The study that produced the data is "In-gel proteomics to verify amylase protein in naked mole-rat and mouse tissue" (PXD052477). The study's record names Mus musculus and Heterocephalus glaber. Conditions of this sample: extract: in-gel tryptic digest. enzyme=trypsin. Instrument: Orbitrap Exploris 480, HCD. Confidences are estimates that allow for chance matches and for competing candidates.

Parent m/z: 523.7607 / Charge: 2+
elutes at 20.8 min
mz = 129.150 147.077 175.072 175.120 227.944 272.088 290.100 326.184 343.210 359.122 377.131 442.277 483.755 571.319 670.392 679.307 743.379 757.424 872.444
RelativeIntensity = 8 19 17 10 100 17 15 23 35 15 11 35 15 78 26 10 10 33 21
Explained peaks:
147.077,a2
175.072,b2
175.120,y1
272.088,b3-H2O
290.100,b3
326.184,y3-NH3
343.210,y3
359.122,b4-H2O
377.131,b4
442.277,y4
571.319,y5
670.392,y6
757.424,y7
872.444,y8
Top hit: SSDSVEVPAR 0.99
Theoretical neutral mass: 1045.5040 Da | Precursor error: +2.7 ppm | Share of listed intensity explained: 71% | Bond coverage: 7 of 9 | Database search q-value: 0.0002 | Neutral mass: 1045.507 Da